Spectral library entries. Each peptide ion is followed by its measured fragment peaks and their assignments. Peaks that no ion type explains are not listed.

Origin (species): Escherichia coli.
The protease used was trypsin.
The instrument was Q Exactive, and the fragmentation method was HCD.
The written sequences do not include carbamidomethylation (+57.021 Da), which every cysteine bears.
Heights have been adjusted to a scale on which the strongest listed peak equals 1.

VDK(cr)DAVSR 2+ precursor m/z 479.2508
158.092 (I=0.05) y1-NH3,
175.119 (I=0.37) y1,
187.108 (I=0.25) a2,
215.102 (I=0.13) b2,
245.125 (I=0.12) y2-NH3,
262.151 (I=0.25) y2,
361.220 (I=0.16) y3,
372.207 (I=0.18) y6++,
383.193 (I=0.76) b7-H2O++,
411.225 (I=0.12) b3,
427.182 (I=0.06) int(DK(cr)D),
429.724 (I=0.04) y7++,
432.258 (I=0.68) y4,
547.284 (I=1.00) y5,
743.403 (I=0.52) y6,
840.417 (I=0.06) y7-H2O,
858.433 (I=0.74) y7
Confidence in the match: highly likely

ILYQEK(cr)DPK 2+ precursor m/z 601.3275
101.071 (I=0.03) immonium Q,
129.102 (I=0.20) y1-H2O,
130.087 (I=0.07) y1-NH3,
136.076 (I=1.00) immonium Y,
147.113 (I=0.14) y1,
199.181 (I=0.73) a2,
226.156 (I=0.13) y2-H2O,
227.175 (I=0.34) b2,
244.166 (I=0.90) y2,
292.129 (I=0.16) int(YQ),
308.162 (I=0.03) int(EK(cr)-H2O),
312.156 (I=0.03) int(K(cr)D),
326.171 (I=0.02) int(EK(cr)),
359.194 (I=0.02) y3,
421.173 (I=0.07) int(YQE),
423.187 (I=0.09) int(EK(cr)D-H2O),
441.201 (I=0.15) int(EK(cr)D),
555.312 (I=0.11) y4,
569.256 (I=0.07) int(QEK(cr)D),
666.342 (I=0.04) y5-H2O,
684.358 (I=0.19) y5,
794.403 (I=0.03) y6-H2O,
795.390 (I=0.09) y6-NH3,
812.417 (I=0.16) y6,
975.476 (I=0.43) y7,
1088.557 (I=0.11) y8
Confidence in the match: almost certain

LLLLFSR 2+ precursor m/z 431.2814
112.087 (I=0.02) immonium R-NH3,
120.081 (I=0.08) immonium F,
158.093 (I=0.05) y1-NH3,
175.119 (I=0.17) y1,
199.181 (I=0.90) a2,
227.175 (I=0.47) b2,
235.108 (I=0.02) int(FS),
245.124 (I=0.08) y2-NH3,
262.151 (I=0.06) y2,
340.260 (I=0.04) b3,
374.246 (I=0.02) int(LLF),
392.191 (I=0.10) y3-NH3,
409.219 (I=0.28) y3,
505.278 (I=0.04) y4-NH3,
522.304 (I=0.48) y4,
617.378 (I=0.03) y5-H2O,
618.367 (I=0.03) y5-NH3,
635.388 (I=1.00) y5,
748.472 (I=0.18) y6
Confidence in the match: almost certain

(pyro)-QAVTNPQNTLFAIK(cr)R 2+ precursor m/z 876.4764
101.071 (I=0.06) immonium Q,
120.081 (I=0.13) immonium F,
175.119 (I=0.29) y1,
183.077 (I=0.04) b2,
183.113 (I=0.11) int(VT-H2O),
188.103 (I=0.03) int(TN-CO),
198.087 (I=0.08) int(TN-H2O),
198.124 (I=0.08) int(PQ-CO),
201.123 (I=0.08) int(VT),
215.138 (I=0.02) int(TL),
216.098 (I=0.33) int(TN),
226.119 (I=0.30) int(PQ),
254.150 (I=0.25) a3,
282.145 (I=0.27) b3,
297.155 (I=0.05) int(VTN-H2O),
315.165 (I=0.03) int(VTN),
340.162 (I=0.19) int(NPQ),
354.214 (I=0.06) y2-NH3,
365.182 (I=0.38) b4-H2O,
371.240 (I=0.37) y2,
381.249 (I=0.03) int(AIK(cr)),
383.191 (I=0.19) b4,
412.219 (I=0.07) int(VTNP),
441.210 (I=0.08) int(TNPQ),
479.228 (I=0.09) b5-H2O,
480.213 (I=0.06) b5-NH3,
484.323 (I=0.22) y3,
497.232 (I=0.03) b5,
554.292 (I=0.03) int(PQNTL),
555.362 (I=0.39) y4,
570.829 (I=0.03) y9-H2O++,
594.286 (I=0.03) b6,
619.353 (I=0.05) y10-H2O++,
619.849 (I=0.19) y10-NH3++,
628.362 (I=0.26) y10++,
701.359 (I=0.03) int(PQNTLF),
702.431 (I=0.45) y5,
705.317 (I=0.07) b7-NH3,
815.518 (I=0.22) y6,
916.561 (I=0.23) y7,
919.422 (I=0.02) b9-H2O,
1013.572 (I=0.06) y8-NH3,
1030.608 (I=0.40) y8,
1033.482 (I=0.02) b10-NH3,
1141.628 (I=0.06) y9-NH3,
1158.671 (I=0.09) y9,
1237.706 (I=0.03) y10-H2O,
1238.698 (I=0.10) y10-NH3,
1255.718 (I=1.00) y10
Confidence in the match: almost certain

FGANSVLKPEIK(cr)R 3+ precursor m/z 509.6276
112.087 (I=0.02) immonium R-NH3,
120.081 (I=1.00) immonium F,
158.093 (I=0.02) y1-NH3,
175.119 (I=0.14) y1,
177.102 (I=0.08) a2,
187.087 (I=0.02) b2-H2O,
205.097 (I=0.18) b2,
255.109 (I=0.01) int(ANS-H2O),
273.120 (I=0.02) int(ANS),
276.134 (I=0.02) b3,
283.138 (I=0.02) int(NSV-H2O),
301.151 (I=0.04) int(NSV),
330.142 (I=0.02) int(GANS),
355.714 (I=0.05) y5++,
371.240 (I=0.01) y2,
373.152 (I=0.02) b4-NH3,
419.760 (I=0.04) y6++,
484.324 (I=0.05) y3,
569.354 (I=0.05) y9++,
613.367 (I=0.01) y4,
617.861 (I=0.02) y10-NH3++,
626.374 (I=0.06) y10++,
661.894 (I=0.02) y11++,
690.403 (I=0.14) y12++,
710.420 (I=0.58) y5,
838.521 (I=0.12) y6,
951.597 (I=0.16) y7,
1050.658 (I=0.02) y8,
1137.696 (I=0.01) y9
Confidence in the match: almost certain